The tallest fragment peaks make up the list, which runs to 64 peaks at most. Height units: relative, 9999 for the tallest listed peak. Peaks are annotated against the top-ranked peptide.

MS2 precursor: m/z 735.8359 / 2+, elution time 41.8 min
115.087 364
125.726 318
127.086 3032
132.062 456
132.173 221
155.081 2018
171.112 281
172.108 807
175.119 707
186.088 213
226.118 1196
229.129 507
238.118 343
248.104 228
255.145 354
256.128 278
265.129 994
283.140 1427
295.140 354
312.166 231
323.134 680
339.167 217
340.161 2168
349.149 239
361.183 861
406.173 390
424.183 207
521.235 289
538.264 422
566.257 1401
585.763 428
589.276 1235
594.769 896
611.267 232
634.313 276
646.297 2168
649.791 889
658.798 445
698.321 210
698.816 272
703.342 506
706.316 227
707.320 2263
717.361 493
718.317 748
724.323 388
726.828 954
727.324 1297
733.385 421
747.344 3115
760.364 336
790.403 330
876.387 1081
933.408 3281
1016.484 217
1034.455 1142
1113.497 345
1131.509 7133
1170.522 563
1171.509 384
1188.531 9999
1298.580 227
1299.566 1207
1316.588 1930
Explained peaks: 175.12 = y1 +R | 361.18 = y3 +GE | 589.28 = y5 +PM | 646.30 = y6 +G | 747.34 = y7 +T | 876.39 = y8 +E | 933.41 = y9 +G | 1034.46 = y10 +T | 1131.51 = y11 +P | 566.26 = y11(2+) | 1188.53 = y12 +G | 594.77 = y12(2+) | 1316.59 = y13 +Q | 658.80 = y13(2+) | 707.32 = y14(2+) +P | 155.08 = b2 +GP | 283.14 = b3 +Q | 340.16 = b4 +G | 538.26 = b6 +PT | 724.32 = b8 +GE | 1113.50 = y11-H2O | 1170.52 = y12-H2O | 1171.51 = y12-NH3 | 585.76 = y12-H2O(2+) | 1298.58 = y13-H2O | 1299.57 = y13-NH3 | 649.79 = y13-H2O(2+) | 698.32 = y14-H2O(2+) | 698.82 = y14-NH3(2+) | 265.13 = b3-H2O | 323.13 = b4-NH3 | 521.24 = b6-NH3 | 706.32 = b8-H2O | 127.09 = a2 | 255.15 = a3 | 312.17 = a4 | 726.83 = p-H2O(2+) | 727.32 = p-NH3(2+) | 186.09 = int(QG) | 226.12 = int(PQ) | 238.12 = int(GPT-H2O) | 256.13 = int(GPT)
Call: GPQGPTGETGPMGER
P(correct): 99%
Modifications: none; Chemical formula: C59H95N19O23S; Theoretical neutral mass: 1469.6569 Da; Mass error: +0.2 ppm; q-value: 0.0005; From protein: Collagen alpha-1(V) chain (Col5a1, Q9JI03); Protein's organism: Rattus norvegicus; Cleavage: one end was not made by the enzyme

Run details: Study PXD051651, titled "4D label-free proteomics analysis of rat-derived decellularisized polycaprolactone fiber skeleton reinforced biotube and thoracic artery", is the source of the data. This one is from Rattus norvegicus. Decellularized scaffolds trypsin-digested; peptides separated on EASY-nLC 1000 nano-UHPLC, NSI ionization, analysed label-free (4D) on Orbitrap Exploris 480. Sample details: material: decellularized polycaprolactone fiber reinforced biotube. For digestion, trypsin was used. Fragmented using HCD.